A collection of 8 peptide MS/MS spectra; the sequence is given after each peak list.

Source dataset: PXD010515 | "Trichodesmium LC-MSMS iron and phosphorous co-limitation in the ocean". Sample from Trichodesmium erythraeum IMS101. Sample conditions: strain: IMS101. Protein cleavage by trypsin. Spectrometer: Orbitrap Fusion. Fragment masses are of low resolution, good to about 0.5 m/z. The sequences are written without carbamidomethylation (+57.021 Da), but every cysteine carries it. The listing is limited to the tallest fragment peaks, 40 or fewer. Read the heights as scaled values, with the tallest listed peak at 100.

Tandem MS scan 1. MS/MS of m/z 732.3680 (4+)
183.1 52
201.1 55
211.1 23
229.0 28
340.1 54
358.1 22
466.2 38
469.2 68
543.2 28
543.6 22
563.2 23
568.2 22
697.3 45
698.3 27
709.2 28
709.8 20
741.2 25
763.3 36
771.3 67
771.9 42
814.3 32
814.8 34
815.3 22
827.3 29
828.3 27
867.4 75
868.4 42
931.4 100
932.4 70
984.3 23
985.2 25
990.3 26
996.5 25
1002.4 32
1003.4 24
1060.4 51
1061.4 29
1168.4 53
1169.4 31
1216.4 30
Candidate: DLLDFHSSSPSIPLEEVEPAAEIM(ox)KR [0.90]
Mods: oxidation on M24
Organism: Trichodesmium erythraeum
Peak labels: 201.1 a2 | 211.1 b2-H2O | 229.0 b2 | 466.2 y8 2+ | 543.2 y14 3+ | 563.2 y4 | 709.2 y12 2+ | 741.2 b6 | 763.3 y6 | 814.8 y14 2+ | 931.4 y8 | 932.4 y8 13C | 984.3 b9-H2O | 1002.4 b9 | 1003.4 b9 13C | 1060.4 y9 | 1061.4 y9 13C

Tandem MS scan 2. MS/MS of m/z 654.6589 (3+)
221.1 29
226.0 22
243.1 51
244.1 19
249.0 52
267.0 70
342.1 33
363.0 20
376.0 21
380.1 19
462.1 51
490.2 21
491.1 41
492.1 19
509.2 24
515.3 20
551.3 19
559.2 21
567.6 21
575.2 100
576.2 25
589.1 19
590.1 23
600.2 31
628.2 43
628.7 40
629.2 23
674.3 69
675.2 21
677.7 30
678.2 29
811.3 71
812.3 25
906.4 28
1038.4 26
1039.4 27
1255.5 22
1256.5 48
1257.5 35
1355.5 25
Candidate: EHNQVVGCGGLHVIGTER [0.99]
Mods: only the fixed ones
Organism: Trichodesmium erythraeum
Peak labels: 249.0 b2-H2O | 267.0 b2 | 363.0 b3-H2O | 462.1 y4 | 509.2 b4 | 575.2 y5 | 590.1 b5-H2O | 600.2 y11 2+ | 628.2 y12 2+ | 674.3 y6 | 675.2 y6 13C | 677.7 y13 2+ | 811.3 y7 | 812.3 y7 13C | 906.4 b8-H2O | 1038.4 b10 | 1255.5 y12

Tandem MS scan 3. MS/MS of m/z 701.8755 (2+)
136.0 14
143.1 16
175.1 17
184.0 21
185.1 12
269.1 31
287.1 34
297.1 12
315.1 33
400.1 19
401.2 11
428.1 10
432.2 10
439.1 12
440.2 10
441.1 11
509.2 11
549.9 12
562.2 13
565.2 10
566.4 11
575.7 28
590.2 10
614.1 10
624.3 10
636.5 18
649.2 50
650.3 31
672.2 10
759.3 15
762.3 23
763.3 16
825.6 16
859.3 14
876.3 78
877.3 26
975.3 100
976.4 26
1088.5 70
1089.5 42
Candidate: GSGIIVNISSGWGR [0.99]
Mods: none
Organism: Trichodesmium erythraeum
Peak labels: 175.1 y1 | 184.0 b3-H2O | 287.1 a4 | 297.1 b4-H2O | 315.1 b4 | 400.1 a5 or y3-H2O | 428.1 b5 | 439.1 y8 2+ | 509.2 b6-H2O | 562.2 y5 | 624.3 b7-NH3 | 649.2 y6 | 762.3 y7 | 859.3 y8-NH3 | 876.3 y8 | 877.3 y8 13C | 975.3 y9 | 976.4 y9 13C | 1088.5 y10 | 1089.5 y10 13C

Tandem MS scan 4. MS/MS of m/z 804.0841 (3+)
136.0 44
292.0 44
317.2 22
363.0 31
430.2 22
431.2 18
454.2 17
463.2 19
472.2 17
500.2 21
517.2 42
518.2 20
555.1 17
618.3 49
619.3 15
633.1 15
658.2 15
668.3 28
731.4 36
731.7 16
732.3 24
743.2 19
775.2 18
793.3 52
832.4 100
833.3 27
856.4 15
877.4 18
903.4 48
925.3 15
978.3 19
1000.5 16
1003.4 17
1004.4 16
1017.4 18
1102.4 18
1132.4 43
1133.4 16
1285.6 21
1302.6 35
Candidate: YQALGEMMALGLDNATLTSLGIK [0.99]
Mods: none
Organism: Trichodesmium erythraeum
Peak labels: 136.0 Y immonium | 292.0 b2 | 317.2 y3 | 363.0 b3 | 430.2 y4 | 500.2 y5-NH3 | 517.2 y5 | 618.3 y6 | 619.3 y6 13C | 731.4 y7 | 775.2 b7-H2O | 793.3 b7 | 832.4 y8 | 833.3 y8 13C | 903.4 y9 | 978.3 b9-NH3 | 1000.5 y10-NH3 | 1017.4 y10 | 1132.4 b22 2+ or y11 | 1285.6 y13-NH3 | 1302.6 y13

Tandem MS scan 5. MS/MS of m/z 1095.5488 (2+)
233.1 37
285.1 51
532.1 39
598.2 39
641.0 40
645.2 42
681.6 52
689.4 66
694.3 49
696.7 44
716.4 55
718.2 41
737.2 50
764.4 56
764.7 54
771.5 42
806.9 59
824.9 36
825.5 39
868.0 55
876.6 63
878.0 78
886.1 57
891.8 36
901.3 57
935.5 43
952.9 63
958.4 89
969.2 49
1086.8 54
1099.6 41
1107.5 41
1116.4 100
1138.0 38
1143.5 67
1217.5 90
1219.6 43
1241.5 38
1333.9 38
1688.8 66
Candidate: NLGAFGDGGALTTNNAAIASQAR [0.90]
Mods: none
Organism: Trichodesmium erythraeum
Peak labels: 285.1 b3 | 532.1 y5 | 645.2 y6 | 716.4 y7 | 901.3 y9 | 1086.8 parent-H2O 2+ | 1116.4 y11 | 1217.5 y12

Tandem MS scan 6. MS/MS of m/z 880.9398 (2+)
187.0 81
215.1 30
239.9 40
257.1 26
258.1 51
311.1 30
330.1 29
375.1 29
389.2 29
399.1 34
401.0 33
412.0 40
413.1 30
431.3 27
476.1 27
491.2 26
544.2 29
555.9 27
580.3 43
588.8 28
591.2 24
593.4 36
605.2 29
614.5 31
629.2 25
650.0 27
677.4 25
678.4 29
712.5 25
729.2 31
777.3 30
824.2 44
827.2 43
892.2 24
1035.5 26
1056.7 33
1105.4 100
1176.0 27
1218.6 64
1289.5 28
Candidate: TIEQAIADAASEWDKL [0.90]
Mods: none
Organism: Trichodesmium erythraeum
Peak labels: 187.0 a2 | 215.1 b2 | 375.1 y3 | 544.2 y4-NH3 or y10-H2O 2+ | 777.3 y6 | 1105.4 y10 | 1218.6 y11 | 1289.5 y12

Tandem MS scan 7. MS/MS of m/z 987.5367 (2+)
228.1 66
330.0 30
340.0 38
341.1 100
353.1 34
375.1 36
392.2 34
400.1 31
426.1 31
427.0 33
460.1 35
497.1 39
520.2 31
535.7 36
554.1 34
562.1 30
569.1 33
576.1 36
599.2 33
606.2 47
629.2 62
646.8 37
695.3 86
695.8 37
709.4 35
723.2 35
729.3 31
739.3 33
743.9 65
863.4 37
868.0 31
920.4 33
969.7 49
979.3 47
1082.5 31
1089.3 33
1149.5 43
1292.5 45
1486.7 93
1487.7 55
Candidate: INLM(ox)PPPLDFLTTLSTGK [0.90]
Mods: oxidation on M4
Organism: Trichodesmium erythraeum
Peak labels: 228.1 b2 | 341.1 b3 | 392.2 y4 | 460.1 a4 | 606.2 y6 | 646.8 y12 2+ | 695.3 y13 2+ | 743.9 y14 2+ | 1082.5 y10 | 1292.5 y12 | 1486.7 y14 | 1487.7 y14 13C

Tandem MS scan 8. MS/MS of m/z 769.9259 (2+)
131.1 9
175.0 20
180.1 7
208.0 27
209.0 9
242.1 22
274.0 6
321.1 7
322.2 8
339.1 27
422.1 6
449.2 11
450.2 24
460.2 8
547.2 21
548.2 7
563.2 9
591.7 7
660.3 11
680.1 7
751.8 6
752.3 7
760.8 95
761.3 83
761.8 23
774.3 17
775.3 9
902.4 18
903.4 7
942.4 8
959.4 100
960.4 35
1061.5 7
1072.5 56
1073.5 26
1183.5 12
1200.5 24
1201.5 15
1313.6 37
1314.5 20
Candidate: QPIQLGQNLSWVR [0.99]
Mods: none
Organism: Trichodesmium erythraeum
Peak labels: 175.0 y1 | 208.0 b2-H2O | 274.0 y2 | 321.1 b3-H2O | 322.2 b3-NH3 | 339.1 b3 | 449.2 b4-H2O | 450.2 b4-NH3 | 460.2 y3 | 547.2 y4 | 548.2 y4 13C | 563.2 b5-NH3 | 591.7 y10-H2O 2+ | 660.3 y5 | 760.8 parent-H2O 2+ | 774.3 y6 | 775.3 y6 13C | 902.4 y7 | 903.4 y7 13C | 942.4 y8-NH3 | 959.4 y8 | 960.4 y8 13C | 1061.5 b10-H2O | 1072.5 y9 | 1073.5 y9 13C | 1183.5 y10-NH3 | 1200.5 y10 | 1201.5 y10 13C | 1313.6 y11 | 1314.5 y11 13C